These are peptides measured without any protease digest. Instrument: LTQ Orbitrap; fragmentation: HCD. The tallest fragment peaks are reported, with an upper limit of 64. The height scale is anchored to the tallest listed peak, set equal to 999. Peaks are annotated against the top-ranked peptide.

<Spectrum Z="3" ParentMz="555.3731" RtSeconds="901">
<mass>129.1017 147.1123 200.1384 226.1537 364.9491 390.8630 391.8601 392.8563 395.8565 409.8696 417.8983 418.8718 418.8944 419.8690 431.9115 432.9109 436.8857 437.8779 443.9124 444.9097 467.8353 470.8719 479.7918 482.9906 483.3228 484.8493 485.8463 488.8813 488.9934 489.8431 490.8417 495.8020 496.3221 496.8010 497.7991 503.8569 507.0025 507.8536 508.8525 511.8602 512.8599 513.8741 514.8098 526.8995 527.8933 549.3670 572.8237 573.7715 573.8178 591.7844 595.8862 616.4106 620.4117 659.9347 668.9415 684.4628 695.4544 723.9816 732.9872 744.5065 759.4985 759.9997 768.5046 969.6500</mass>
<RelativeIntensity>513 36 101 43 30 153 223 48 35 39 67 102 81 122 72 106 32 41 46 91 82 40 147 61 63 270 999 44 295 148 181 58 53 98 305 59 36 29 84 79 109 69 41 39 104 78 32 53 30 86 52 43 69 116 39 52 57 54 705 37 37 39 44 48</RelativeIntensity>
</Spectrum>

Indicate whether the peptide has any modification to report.
No, none.

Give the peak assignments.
[(147.11, "y1 +K"), (616.41, "y6"), (744.51, "y7 +K"), (969.65, "y9 +PK"), (620.41, "y12++ +AAK"), (684.46, "y13++ +K"), (732.99, "y14++ +P"), (488.99, "y14+++"), (200.14, "b2 +AK"), (496.32, "b5 +PKA"), (695.45, "b7 +AK"), (595.89, "b12++"), (759.50, "b15++ +AKK"), (129.10, "y1-H2O"), (549.37, "parent-H2O+++"), (760.00, "b15++ isotope")]

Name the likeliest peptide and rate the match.
AKPKAAKPKKAAAKKK
Confidence in the match: secure, 99%